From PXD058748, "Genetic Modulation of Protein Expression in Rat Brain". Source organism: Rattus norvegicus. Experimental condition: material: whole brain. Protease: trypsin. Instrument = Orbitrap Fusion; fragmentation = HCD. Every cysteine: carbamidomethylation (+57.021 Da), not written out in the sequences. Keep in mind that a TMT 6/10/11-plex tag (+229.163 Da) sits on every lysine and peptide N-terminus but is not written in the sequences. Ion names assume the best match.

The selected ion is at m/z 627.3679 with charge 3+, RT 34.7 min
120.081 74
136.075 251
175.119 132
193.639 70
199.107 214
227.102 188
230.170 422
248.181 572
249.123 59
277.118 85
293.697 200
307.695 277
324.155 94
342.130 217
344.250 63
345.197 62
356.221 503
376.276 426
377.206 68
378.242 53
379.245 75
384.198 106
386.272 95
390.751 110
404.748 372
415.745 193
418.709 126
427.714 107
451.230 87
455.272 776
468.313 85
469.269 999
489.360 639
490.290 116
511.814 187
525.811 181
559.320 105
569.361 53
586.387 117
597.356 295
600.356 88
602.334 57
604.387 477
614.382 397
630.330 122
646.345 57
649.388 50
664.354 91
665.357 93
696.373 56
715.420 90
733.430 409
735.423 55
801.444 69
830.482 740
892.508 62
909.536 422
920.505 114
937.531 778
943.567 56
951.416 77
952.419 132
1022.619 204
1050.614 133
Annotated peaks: 376.276 y1, 489.360 y2, 604.387 y3, 733.430 y4, 830.482 y5, 415.745 y5++, 943.567 y6, 386.272 b1, 193.639 b1++, 614.382 b3, 307.695 b3++, 356.221 b4++, 404.748 b5++, 937.531 b6, 469.269 b6++, 1050.614 b7, 525.811 b7++, 696.373 b10++, 715.420 y4-H2O, 468.313 b2-NH3, 597.356 b3-NH3, 920.505 b6-NH3, 586.387 a3, 909.536 a6, 1022.619 a7, 199.107 EP-CO internal, 227.102 EP internal, 324.155 EPP internal, 342.130 PED internal, 230.170 whole tag
Top hit: RVEPPELPEDLK
Certainty: near certain, 99%
Next best: -
Monoisotopic mass: 1879.0821 Da; Precursor mass error: -0.1 ppm; Matched intensity: 68%; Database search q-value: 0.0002; Taxon: Rattus norvegicus; Precursor neutral mass: 1879.082 Da